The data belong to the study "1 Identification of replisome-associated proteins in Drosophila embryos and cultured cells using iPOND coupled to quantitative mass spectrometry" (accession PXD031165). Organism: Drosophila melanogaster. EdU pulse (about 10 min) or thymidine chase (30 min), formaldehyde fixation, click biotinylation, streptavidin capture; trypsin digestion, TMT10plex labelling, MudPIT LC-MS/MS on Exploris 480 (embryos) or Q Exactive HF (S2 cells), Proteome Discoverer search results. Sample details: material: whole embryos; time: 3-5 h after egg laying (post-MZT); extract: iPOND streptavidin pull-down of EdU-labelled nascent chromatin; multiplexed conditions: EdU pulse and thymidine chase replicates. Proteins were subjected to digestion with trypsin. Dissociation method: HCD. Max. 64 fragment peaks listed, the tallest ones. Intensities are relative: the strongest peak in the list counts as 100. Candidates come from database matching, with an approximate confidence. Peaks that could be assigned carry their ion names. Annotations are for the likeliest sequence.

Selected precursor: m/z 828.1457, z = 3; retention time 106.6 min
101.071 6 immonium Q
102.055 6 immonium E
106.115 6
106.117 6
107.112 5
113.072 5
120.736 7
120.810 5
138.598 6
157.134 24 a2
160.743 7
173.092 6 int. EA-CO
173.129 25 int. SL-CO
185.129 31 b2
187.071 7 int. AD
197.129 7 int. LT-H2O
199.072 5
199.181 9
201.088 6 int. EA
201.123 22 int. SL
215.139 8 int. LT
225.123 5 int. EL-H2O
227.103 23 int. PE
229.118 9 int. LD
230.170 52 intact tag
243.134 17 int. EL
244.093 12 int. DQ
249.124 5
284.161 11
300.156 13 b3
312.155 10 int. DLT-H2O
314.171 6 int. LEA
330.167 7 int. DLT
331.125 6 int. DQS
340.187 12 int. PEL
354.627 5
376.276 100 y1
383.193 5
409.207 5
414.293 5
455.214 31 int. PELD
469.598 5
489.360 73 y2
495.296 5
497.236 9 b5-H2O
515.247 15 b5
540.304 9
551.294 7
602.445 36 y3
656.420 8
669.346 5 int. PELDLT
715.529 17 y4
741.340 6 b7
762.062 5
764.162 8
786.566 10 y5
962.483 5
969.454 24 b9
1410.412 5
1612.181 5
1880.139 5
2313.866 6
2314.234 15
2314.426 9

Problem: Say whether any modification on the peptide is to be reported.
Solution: Modified: yes (a TMT 6/10/11-plex tag on K21).

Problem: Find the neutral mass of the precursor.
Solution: Mass (neutral) 2481.415 Da, computed as (m/z − 1.00728) × 3.

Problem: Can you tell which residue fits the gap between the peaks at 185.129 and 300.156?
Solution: Taking the difference yields 115.027, in agreement with aspartate (D), residue mass 115.027.

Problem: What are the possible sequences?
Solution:
1. LADQSPELDLTSLEALAILLK(+229.16) (confidence 0.99)

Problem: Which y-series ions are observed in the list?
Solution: y1, y2, y3, y4 and y5.

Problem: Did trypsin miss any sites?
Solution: Zero missed sites.